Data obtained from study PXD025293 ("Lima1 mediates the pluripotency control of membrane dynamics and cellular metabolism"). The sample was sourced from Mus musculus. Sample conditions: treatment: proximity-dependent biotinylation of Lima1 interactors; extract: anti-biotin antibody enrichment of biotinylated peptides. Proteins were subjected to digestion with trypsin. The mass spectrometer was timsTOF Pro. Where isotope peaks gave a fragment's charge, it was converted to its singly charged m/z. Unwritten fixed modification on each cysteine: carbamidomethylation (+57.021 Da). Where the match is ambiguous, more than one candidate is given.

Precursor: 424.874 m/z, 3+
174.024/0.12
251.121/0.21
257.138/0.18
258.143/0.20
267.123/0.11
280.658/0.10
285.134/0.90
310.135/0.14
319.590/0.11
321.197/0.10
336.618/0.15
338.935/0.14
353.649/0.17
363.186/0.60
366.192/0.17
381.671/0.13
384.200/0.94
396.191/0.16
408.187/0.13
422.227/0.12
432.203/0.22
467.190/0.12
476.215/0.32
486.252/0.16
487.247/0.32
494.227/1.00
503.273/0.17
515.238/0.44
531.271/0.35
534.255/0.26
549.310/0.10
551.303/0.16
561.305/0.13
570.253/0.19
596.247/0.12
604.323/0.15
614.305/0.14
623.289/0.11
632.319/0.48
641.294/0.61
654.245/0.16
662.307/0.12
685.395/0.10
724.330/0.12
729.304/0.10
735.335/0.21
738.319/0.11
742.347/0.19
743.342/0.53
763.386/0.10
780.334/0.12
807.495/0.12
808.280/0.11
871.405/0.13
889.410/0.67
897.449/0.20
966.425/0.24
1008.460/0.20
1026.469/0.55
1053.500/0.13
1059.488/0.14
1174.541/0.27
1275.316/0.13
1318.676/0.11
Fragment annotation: 363.19 = y3 +SEK, 494.23 = y4 +M, 641.29 = y5 +F, 742.35 = y6 +T, 889.41 = y7 +F, 1026.47 = y8 +H, 384.20 = b3 +VFH, 531.27 = b4 +F, 632.32 = b5 +T, 258.14 = y2-H2O, 476.22 = y4-H2O, 623.29 = y5-H2O, 724.33 = y6-H2O, 871.41 = y7-H2O, 1008.46 = y8-H2O, 366.19 = b3-H2O, 614.31 = b5-H2O, 503.27 = a4, 604.32 = a5, 257.14 = FH-CO internal, 285.13 = FH internal, 396.19 = FTF internal, 432.20 = FHF internal
Best hit: VFHFTFMSEK
Posterior probability: 99%
Other candidates: -
Modified residues: none; Cleavages seen: 6 of 9; Observed mass: 1271.600 Da; Termini: one end was not made by the enzyme